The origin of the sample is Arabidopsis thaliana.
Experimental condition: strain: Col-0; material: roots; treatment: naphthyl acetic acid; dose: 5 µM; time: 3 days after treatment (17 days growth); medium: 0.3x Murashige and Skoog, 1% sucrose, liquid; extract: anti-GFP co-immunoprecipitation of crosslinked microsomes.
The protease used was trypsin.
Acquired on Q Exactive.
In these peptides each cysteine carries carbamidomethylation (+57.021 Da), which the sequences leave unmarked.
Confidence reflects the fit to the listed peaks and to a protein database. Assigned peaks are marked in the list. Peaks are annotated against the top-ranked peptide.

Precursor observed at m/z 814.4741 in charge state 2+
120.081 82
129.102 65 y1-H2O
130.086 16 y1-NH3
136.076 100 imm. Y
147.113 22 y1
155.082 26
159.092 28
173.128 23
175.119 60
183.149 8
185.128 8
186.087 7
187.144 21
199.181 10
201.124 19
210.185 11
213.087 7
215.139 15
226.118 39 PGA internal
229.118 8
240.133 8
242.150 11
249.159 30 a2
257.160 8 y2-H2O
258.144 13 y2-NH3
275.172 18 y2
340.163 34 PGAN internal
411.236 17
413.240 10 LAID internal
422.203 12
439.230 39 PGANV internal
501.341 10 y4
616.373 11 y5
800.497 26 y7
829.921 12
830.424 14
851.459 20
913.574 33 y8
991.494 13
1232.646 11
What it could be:
* LYPGANVLAIDLLQK (90%)
Mods: none | Precursor error: -0.5 ppm | Protein: Mitogen-activated protein kinase 2 (MPK2, Q39022) | Position in protein: 284-298 | Precursor neutral mass: 1626.934 Da